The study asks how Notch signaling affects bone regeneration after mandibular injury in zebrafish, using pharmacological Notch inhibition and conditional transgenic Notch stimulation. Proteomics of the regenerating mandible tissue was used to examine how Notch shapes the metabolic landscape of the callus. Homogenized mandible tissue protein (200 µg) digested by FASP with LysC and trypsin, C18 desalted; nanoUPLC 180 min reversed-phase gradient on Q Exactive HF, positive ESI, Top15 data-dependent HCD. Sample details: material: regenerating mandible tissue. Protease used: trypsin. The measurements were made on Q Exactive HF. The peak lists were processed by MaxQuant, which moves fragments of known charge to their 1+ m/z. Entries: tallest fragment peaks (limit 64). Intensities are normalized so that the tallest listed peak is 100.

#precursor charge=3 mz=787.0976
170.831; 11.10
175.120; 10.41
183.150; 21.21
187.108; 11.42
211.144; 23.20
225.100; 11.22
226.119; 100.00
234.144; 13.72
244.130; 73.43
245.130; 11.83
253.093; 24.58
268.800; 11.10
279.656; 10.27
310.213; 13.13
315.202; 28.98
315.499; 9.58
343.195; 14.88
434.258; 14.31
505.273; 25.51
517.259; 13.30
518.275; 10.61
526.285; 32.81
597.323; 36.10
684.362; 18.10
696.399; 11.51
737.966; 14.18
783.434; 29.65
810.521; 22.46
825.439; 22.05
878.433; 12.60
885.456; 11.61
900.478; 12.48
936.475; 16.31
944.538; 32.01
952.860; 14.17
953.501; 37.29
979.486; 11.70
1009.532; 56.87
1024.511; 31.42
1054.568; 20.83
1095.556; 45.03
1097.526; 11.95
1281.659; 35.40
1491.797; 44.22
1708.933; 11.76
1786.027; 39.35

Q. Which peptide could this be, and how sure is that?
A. GSVVPLVTDPISVAAQEVYSLSK (99%)

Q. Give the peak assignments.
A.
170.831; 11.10 ?
175.120; 10.41 ?
183.150; 21.21 int. PL-CO
187.108; 11.42 int. SV
211.144; 23.20 int. PL
225.100; 11.22 ?
226.119; 100.00 b3-H2O
234.144; 13.72 y2
244.130; 73.43 b3
245.130; 11.83 ?
253.093; 24.58 ?
268.800; 11.10 ?
279.656; 10.27 ?
310.213; 13.13 int. VPL
315.202; 28.98 a4
315.499; 9.58 ?
343.195; 14.88 b4
434.258; 14.31 y4
505.273; 25.51 ?
517.259; 13.30 ?
518.275; 10.61 ?
526.285; 32.81 int. PLVTD
597.323; 36.10 y5
684.362; 18.10 ?
696.399; 11.51 y6
737.966; 14.18 ?
783.434; 29.65 ?
810.521; 22.46 ?
825.439; 22.05 y7
878.433; 12.60 ?
885.456; 11.61 ?
900.478; 12.48 ?
936.475; 16.31 y8-NH3
944.538; 32.01 ?
952.860; 14.17 ?
953.501; 37.29 y8
979.486; 11.70 ?
1009.532; 56.87 ?
1024.511; 31.42 y9
1054.568; 20.83 ?
1095.556; 45.03 y10
1097.526; 11.95 ?
1281.659; 35.40 y12
1491.797; 44.22 y14
1708.933; 11.76 ?
1786.027; 39.35 ?

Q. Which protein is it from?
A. FAD synthase (flad1, Q68EH8), residues 259 to 281.

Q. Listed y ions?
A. y2, y4, y5, y6, y7, y8, y9, y10, y12 and y14.